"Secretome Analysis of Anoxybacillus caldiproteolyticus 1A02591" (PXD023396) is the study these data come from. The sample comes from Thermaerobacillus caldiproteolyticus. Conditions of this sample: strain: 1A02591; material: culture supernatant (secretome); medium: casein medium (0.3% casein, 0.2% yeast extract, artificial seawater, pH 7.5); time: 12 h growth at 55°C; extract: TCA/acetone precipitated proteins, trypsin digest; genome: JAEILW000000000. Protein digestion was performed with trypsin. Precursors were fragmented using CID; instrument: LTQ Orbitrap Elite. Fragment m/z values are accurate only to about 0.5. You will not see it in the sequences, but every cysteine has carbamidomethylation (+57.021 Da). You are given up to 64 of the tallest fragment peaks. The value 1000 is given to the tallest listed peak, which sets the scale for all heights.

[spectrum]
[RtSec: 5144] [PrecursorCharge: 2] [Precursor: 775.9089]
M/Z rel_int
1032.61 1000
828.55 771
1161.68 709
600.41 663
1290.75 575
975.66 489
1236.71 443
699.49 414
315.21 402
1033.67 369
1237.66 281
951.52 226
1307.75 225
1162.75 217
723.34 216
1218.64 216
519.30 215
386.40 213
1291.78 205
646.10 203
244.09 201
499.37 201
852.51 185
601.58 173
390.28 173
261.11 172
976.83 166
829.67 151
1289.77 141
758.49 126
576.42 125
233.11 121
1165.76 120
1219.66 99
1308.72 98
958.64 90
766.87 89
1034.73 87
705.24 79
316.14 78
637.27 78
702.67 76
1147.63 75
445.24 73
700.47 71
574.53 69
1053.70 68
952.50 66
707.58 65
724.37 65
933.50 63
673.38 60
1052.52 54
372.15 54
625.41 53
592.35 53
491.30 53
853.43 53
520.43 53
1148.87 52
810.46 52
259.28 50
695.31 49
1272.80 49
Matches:
1. FLEEGFEVTIAAPK 99%
Monoisotopic mass: 1549.8028 Da | Bonds covered: 12 of 13 | Protein: Protease I (HNR31_002884, A0A7V9Z8T5) | Taxon: Thermaerobacillus caldiproteolyticus | Neutral mass: 1549.803 Da
Fragment ions: a2 233.11 | y2 244.09 | b2 261.11 | y3 315.21 | b3-H2O 372.15 | y4 386.40 | b3 390.28 | a4 491.30 | y5 499.37 | b4 519.30 | b4 M+1 520.43 | b5 576.42 | y6 600.41 | y6 M+1 601.58 | y12++ 646.10 | a6 695.31 | y7 699.49 | y7 M+1 700.47 | y13++ 702.67 | b6-H2O 705.24 | b6 723.34 | b6 M+1 724.37 | prec-H2O++ 766.87 | y8-H2O 810.46 | y8 828.55 | y8 M+1 829.67 | b7 852.51 | b7 M+1 853.43 | b8-H2O 933.50 | b8 951.52 | b8 M+1 952.50 | y9-NH3 958.64 | y9 975.66 | y9 M+1 976.83 | y10 1032.61 | y10 M+1 1033.67 | b9 1052.52 | b10-H2O 1147.63 | y11 1161.68 | y11 M+1 1162.75 | b10 1165.76 | b11-H2O 1218.64 | b11-H2O M+1 1219.66 | b11 1236.71 | b11 M+1 1237.66 | y12-H2O 1272.80 | b12-H2O 1289.77 | y12 1290.75 | y12 M+1 1291.78 | b12 1307.75 | b12 M+1 1308.72